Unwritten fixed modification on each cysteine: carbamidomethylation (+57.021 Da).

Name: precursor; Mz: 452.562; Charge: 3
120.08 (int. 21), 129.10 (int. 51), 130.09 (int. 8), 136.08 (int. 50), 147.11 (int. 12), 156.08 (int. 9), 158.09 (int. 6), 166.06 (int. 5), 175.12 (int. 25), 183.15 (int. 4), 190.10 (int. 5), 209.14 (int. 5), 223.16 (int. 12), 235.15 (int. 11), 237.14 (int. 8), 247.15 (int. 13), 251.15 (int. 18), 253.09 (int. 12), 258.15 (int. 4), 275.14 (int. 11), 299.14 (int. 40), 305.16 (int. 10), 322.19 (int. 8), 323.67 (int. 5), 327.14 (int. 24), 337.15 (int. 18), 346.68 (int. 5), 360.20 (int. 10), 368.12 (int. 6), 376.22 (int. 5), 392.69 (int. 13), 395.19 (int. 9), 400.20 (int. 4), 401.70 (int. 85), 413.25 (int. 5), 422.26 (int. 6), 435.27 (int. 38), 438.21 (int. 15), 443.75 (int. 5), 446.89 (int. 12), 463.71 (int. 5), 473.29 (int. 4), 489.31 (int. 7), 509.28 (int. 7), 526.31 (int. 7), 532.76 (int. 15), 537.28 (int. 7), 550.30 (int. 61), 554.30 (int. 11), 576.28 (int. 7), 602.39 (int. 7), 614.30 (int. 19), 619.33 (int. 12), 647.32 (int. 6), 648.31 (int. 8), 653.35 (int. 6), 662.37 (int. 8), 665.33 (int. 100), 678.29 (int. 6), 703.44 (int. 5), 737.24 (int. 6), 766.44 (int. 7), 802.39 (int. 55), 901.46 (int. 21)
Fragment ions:
ion	m/z
y1 +R	175.12
y2 +F	322.19
y3 +I	435.27
y4 +D	550.30
y5 +N[+0.9840]	665.33
y6 +H	802.39
y6++	401.70
y7 +V	901.46
y8++ +Y	532.76
y9++ +Y	614.30
b4	554.30
y1-NH3	158.09
y2-NH3	305.16
y5-H2O	647.32
y5-NH3	648.31
y6-H2O++	392.69
b2-NH3	275.14
b3-NH3	438.21
b4-NH3	537.28
b6-NH3++	395.19
a4	526.31
prec-NH3+++	446.89
VH-CO internal	209.14
VH internal	237.14
HN[+0.9840] internal	253.09
YY-CO internal	299.14
YY internal	327.14
HN[+0.9840]D internal	368.12
YVH internal	400.20
F immonium	120.08
Y immonium	136.08
Sequence: KYYVHN[+0.9840]DIFR [99%]
PTMs: deamidation on N6 | Chemical formula: C64H90N16O17 | Backbone bonds with an ion: 9 of 9 | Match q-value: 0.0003 | Protein: Ras GTPase-activating protein-binding protein 2 (LOC113493164, A0A7E5VES6) | Location: 122-131 | Residues whose order the peaks leave open: none

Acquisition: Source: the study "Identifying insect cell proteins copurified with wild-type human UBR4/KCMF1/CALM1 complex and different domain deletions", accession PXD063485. This one is from Trichoplusia ni. Sample conditions: strain: High Five cells; material: purified recombinant human UBR4/KCMF1/CALM1 complex with copurified insect proteins; extract: HisTrap affinity and size-exclusion purification. Enzyme used for proteolysis: trypsin. Acquired on Orbitrap Exploris 480 with HCD.